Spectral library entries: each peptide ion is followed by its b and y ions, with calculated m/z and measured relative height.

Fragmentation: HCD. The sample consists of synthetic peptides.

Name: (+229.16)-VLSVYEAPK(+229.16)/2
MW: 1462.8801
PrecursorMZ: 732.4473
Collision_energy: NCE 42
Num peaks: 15
329.239 82 b1
376.276 31 y1
442.323 37 b2
473.328 100 y2
529.355 51 b3
544.366 23 y3
628.423 20 b4
673.408 6 y4
791.486 12 b5
836.472 8 y5
920.529 17 b6
935.540 2 y6
991.566 5 b7
1022.572 3 y7
1135.656 2 y8

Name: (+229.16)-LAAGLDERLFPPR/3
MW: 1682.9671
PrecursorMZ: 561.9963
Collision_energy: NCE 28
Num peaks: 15
175.119 1 y1
343.254 2 b1
369.224 3 y3
393.243 5 y6^2
457.764 100 y7^2
516.293 2 y4
528.306 3 b8^2
542.350 1 b4
584.848 1 b9^2
629.377 2 y5
655.434 1 b5
658.382 5 b10^2
671.367 2 y12^2
755.435 1 b12^2
770.461 26 b6

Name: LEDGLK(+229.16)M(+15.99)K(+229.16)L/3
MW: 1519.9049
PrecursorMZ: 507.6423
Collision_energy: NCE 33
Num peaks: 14
132.102 2 y1
243.134 30 b2
318.701 1 y3^2
358.161 8 b3
415.182 4 b4
443.266 2 b6^2
489.360 12 y2
497.330 33 y4^2
553.872 7 y5^2
582.383 38 y6^2
636.395 14 y3
639.896 100 y7^2
695.412 9 b8^2
704.418 37 y8^2

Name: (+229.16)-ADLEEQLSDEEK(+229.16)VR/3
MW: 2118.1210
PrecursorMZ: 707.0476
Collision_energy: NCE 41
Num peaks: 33
175.119 54 y1
274.187 7 y2
301.207 19 b1
316.226 13 y3^2
380.748 11 y4^2
416.234 100 b2
445.269 38 y5^2
502.782 3 y6^2
529.318 47 b3
546.298 5 y7^2
602.840 4 y8^2
658.361 79 b4
666.870 4 y9^2
731.391 11 y10^2
787.404 46 b5
795.912 3 y11^2
852.454 5 y12^2
889.530 16 y5
909.968 4 y13^2
915.462 26 b6
923.478 2 b12^2
973.012 5 b13^2
1004.557 7 y6
1028.546 5 b7
1091.589 19 y7
1115.578 2 b8
1204.673 9 y8
1230.605 6 b9
1332.732 3 y9
1359.648 2 b10
1461.775 4 y10
1488.690 2 b11
1590.817 2 y11

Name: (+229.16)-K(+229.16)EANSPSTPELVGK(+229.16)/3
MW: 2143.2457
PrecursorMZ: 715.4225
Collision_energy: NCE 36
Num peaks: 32
266.686 1 y3^2
294.218 2 b1^2
358.739 14 b2^2
376.276 17 y1
394.258 7 b3^2
433.297 100 y2
436.276 14 y6^2
451.279 29 b4^2
486.800 2 y7^2
494.795 48 b5^2
532.366 61 y3
543.321 7 b6^2
578.842 4 y9^2
586.837 43 b7^2
587.428 6 b1
622.358 2 y10^2
637.361 35 b8^2
645.450 33 y4
716.471 5 b2
750.409 22 b10^2
774.492 11 y5
787.508 3 b3
806.951 6 b11^2
856.485 2 b12^2
871.545 47 y6
901.551 9 b4
972.593 4 y7
988.583 9 b5
1059.625 3 y8
1156.677 4 y9
1172.668 3 b7
1273.715 3 b8

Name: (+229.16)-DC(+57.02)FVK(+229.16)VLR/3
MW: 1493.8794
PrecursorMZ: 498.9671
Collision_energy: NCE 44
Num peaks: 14
175.119 100 y1
288.203 12 y2
345.197 40 b1
372.768 4 y4^2
387.271 12 y3
422.303 4 y5^2
495.837 5 y6^2
505.228 49 b2
554.815 61 b5^2
575.852 19 y7^2
652.296 37 b3
744.529 3 y4
751.365 20 b4
843.598 2 y5

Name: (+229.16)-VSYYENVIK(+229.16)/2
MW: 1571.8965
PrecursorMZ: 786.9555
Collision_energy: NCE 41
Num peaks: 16
329.239 88 b1
376.276 100 y1
416.271 80 b2
489.360 61 y2
579.334 59 b3
588.428 22 y3
702.471 25 y4
742.397 40 b4
831.514 15 y5
871.440 56 b5
985.483 76 b6
994.577 13 y6
1084.551 20 b7
1157.640 5 y7
1197.635 5 b8
1244.672 8 y8

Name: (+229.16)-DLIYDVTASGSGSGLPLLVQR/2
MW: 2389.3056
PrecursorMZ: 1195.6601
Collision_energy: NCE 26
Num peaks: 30
175.119 26 y1
303.178 23 y2
345.197 35 b1
402.246 19 y3
458.281 32 b2
515.330 13 y4
571.365 77 b3
725.467 61 y6
734.429 35 b4
838.551 6 y7
849.456 100 b5
895.572 6 y8
948.524 52 b6
982.604 6 y9
1039.626 16 y10
1049.572 26 b7
1120.609 29 b8
1126.658 10 y11
1183.679 29 y12
1207.641 23 b9
1264.662 3 b10
1270.711 32 y13
1341.749 19 y14
1351.694 6 b11
1442.796 23 y15
1495.748 6 b13
1541.865 29 y16
1656.891 10 y17
1665.853 16 b15
1819.955 13 y18